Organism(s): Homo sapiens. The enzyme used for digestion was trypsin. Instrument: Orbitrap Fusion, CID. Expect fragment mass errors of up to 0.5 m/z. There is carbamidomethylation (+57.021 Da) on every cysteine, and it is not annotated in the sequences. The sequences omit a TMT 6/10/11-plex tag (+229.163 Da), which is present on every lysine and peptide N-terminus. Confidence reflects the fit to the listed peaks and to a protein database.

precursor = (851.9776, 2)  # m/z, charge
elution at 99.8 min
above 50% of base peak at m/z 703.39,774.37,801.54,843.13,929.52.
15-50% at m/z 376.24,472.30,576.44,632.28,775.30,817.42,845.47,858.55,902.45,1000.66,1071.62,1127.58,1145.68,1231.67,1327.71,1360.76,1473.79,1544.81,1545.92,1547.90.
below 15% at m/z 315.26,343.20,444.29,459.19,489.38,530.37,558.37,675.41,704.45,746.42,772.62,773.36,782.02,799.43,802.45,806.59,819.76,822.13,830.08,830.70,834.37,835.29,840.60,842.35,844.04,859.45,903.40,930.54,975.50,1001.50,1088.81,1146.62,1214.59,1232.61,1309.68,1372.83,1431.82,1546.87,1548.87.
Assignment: LECAAAGPQSLK
Estimated probability: 0.99
Runners-up: none
PTMs: only the fixed ones
Matched intensity: 77%
Measured neutral mass: 1701.941 Da
Order not shown by the fragments: none
Assignments:
b5: 774.37
y7: 929.52
b4: 703.39
precursor-18^2: 843.13
y5: 801.54
b7: 902.45
y6: 858.55
y1: 376.24
y8: 1000.66
b6: 845.47
y10: 1231.67
y11: 1360.76
b2: 472.30
y3: 576.44
b9: 1127.58
a6: 817.42
b3: 632.28
b11: 1327.71
b5 isotope: 775.30
y9: 1071.62
y2: 489.38
y7 isotope: 930.54
y5 isotope: 802.45
b10: 1214.59
b1: 343.20
y4: 704.45
y8 isotope: 1001.50
b7 isotope: 903.40
a5: 746.42
y10 isotope: 1232.61
a2: 444.29
y6 isotope: 859.45
y3-18: 558.37
y6-18: 840.60
a1: 315.26
a4: 675.41
b11-18: 1309.68